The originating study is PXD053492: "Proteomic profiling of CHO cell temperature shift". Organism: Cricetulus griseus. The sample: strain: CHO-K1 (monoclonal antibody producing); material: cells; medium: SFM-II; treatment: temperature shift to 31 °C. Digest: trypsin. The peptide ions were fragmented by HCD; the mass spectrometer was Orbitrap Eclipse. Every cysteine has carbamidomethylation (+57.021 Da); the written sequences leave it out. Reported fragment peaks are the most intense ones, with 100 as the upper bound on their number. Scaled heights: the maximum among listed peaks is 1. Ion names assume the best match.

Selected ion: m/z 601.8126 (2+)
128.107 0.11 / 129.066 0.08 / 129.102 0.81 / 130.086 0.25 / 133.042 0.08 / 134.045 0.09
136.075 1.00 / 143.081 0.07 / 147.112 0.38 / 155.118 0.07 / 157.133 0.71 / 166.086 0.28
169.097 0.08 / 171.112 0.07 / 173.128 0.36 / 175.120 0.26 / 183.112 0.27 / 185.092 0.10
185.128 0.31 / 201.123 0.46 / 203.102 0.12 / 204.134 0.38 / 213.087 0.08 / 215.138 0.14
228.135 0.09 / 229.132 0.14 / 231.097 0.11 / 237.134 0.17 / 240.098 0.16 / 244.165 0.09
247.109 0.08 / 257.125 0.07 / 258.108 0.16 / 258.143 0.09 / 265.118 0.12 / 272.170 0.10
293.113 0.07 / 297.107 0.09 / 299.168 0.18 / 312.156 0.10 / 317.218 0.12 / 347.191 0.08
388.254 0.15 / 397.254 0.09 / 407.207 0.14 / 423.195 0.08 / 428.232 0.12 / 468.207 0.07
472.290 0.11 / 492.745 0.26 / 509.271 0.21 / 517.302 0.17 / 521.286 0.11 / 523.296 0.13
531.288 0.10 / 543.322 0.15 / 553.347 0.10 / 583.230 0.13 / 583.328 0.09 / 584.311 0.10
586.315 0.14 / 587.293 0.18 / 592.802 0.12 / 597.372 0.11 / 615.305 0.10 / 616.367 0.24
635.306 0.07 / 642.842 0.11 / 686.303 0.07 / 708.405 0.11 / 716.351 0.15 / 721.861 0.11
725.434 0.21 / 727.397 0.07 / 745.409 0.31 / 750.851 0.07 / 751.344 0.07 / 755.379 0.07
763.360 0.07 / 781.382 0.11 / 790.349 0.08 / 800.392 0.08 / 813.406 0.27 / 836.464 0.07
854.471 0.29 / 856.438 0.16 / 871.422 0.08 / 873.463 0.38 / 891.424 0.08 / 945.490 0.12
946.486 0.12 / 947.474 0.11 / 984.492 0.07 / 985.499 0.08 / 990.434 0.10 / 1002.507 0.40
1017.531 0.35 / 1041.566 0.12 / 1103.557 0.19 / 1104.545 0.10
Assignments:
- y1-H2O, 129.102
- b2, 201.123
- y9, 1002.507
- y1, 147.112
- y8, 873.463
- y2, 204.134
- a2, 173.128
- y7, 745.409
- b2-H2O, 183.112
- y9-H2O++, 492.745
- y1-NH3, 130.086
- y6, 616.367
- y10, 1103.557
- y5, 517.302
- y8-NH3, 856.438
- y4, 388.254
- y3, 317.218
- precursor-H2O++, 592.802
- y8-H2O++, 428.232
- b3-H2O, 312.156
- y9-H2O isotope, 985.499
- y9-H2O, 984.492
- y7-H2O, 727.397
Best hit: VTEQEVEAIGK - 99%
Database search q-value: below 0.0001
Taxon: Cricetulus griseus